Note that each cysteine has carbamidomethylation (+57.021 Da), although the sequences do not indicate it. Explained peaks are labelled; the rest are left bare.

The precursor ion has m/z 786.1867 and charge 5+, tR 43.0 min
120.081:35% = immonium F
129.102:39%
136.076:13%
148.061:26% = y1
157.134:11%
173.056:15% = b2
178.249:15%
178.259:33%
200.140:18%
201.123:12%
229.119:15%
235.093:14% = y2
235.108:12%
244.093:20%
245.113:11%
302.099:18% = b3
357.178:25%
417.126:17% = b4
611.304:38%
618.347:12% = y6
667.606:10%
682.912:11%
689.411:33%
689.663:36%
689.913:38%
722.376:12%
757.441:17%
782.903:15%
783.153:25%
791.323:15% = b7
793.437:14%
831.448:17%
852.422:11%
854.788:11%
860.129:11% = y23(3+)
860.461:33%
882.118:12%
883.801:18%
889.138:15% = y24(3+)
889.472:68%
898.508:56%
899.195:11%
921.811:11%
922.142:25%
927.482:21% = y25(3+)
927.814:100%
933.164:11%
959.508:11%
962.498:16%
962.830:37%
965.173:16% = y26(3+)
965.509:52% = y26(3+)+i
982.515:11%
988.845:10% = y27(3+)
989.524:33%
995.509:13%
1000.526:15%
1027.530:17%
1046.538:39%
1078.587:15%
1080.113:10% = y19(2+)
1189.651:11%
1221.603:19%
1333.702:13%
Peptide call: DGEDFNLGDALDSSNSMQTIQKTTTRRIVDGKVVSE 0.90
Elemental formula: C162H268N48O63S
Monoisotopic mass: 3925.8964 Da
Error: +0.2 ppm
Explained intensity: 21%
Bonds covered: 13 of 35
From protein: Keratin, type I cytoskeletal 18 (KRT18, P05783)
Protein positions: 386-421
Residues the ladder does not order: D1-G2, F5-L7, G8-D9, S14-M17, Q18-D30, G31-V34

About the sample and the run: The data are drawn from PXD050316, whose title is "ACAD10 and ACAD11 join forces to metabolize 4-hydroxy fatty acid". Sample: Homo sapiens. The study examines how ACAD10 and ACAD11 metabolize 4-hydroxy fatty acids and how ACAD10 is internally cleaved during maturation. This dataset contains proteomic analysis of HA-tagged ACAD10 pulled down from HepG2 cells, used to map the internal cleavage site of ACAD10 by searching with trypsin or GluC (semi-specific) digestion settings. HA/SBP-tagged ACAD10 affinity-purified from HepG2 lysate with anti-HA or streptavidin beads; S-Trap digestion with trypsin/LysC; nano-LC reversed-phase C18 gradient; Orbitrap Fusion Lumos DDA with HCD, Orbitrap MS1/MS2; Proteome Discoverer Sequest search. Conditions of this sample: material: cell lysate affinity pull-down; extract: anti-HA pull-down. Protein digestion was performed with Glu-C. Which instrument and fragmentation? Orbitrap Fusion Lumos and HCD.